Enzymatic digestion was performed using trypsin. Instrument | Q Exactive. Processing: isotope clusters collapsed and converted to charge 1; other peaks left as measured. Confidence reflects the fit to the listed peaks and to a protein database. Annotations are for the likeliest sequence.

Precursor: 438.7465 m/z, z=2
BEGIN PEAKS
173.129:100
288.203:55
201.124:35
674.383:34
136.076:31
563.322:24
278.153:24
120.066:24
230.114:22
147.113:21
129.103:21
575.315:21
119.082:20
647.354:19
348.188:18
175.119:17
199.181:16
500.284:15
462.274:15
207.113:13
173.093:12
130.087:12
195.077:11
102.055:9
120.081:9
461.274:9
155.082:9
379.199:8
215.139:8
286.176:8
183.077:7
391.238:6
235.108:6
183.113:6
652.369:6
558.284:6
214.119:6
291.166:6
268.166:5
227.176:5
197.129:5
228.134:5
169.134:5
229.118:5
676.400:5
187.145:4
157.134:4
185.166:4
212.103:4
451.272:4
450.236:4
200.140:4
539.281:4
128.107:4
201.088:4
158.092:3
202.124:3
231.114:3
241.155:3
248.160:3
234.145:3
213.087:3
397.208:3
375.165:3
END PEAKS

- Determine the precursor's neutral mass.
  875.478 Da, obtained as 2 × (m/z − 1.00728).

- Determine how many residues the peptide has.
  8 amino acid residues.

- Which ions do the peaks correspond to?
  563.322 y5, 278.153 y2, 147.113 y1, 129.103 y1-H2O, 462.274 y4, 173.093 a2, 130.087 y1-NH3, 102.055 a1, 286.176 a3, 183.077 b2-H2O, 391.238 y3, 676.400 y6, 201.088 b2, 397.208 b4-H2O

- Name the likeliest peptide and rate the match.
  EAITAIMK (99%)

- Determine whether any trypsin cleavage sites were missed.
  No, none.